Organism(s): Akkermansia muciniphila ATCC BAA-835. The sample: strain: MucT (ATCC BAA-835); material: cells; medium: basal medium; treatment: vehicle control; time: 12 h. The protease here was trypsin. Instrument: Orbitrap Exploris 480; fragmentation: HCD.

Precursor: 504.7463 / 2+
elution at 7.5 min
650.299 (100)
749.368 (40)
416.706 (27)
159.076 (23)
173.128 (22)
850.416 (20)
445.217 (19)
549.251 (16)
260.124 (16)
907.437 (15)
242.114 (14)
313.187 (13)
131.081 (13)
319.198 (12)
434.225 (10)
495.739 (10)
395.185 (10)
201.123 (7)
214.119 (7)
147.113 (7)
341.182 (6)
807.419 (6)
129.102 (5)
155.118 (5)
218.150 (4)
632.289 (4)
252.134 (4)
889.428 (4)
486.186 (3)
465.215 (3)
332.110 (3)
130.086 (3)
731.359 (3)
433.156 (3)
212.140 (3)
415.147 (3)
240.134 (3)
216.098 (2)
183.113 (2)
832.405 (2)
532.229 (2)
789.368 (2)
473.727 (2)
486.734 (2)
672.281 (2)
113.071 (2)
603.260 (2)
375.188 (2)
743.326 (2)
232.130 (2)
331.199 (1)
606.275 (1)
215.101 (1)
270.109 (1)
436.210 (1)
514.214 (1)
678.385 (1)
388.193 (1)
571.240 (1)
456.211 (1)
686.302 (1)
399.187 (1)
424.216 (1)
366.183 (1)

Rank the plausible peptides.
{"TGTVTDDTAK": "confident"}

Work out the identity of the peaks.
129.102 is y1-H2O; 130.086 is y1-NH3; 131.081 is a2; 147.113 is y1; 159.076 is b2; 201.123 is y2-NH3; 218.150 is y2; 232.130 is a3; 242.114 is b3-H2O; 260.124 is b3; 319.198 is y3; 332.110 is internal-TDD; 341.182 is b4-H2O; 366.183 is y7-H2O^2+; 375.188 is y7^2+; 416.706 is y8-H2O^2+; 433.156 is internal-TDDT; 434.225 is y4; 445.217 is y9-H2O^2+; 495.739 is parent-H2O^2+; 532.229 is y5-NH3; 549.251 is y5; 632.289 is y6-H2O; 650.299 is y6; 672.281 is b7-H2O; 731.359 is y7-H2O; 749.368 is y7; 832.405 is y8-H2O; 850.416 is y8; 889.428 is y9-H2O; 907.437 is y9

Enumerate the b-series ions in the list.
b2 and b3.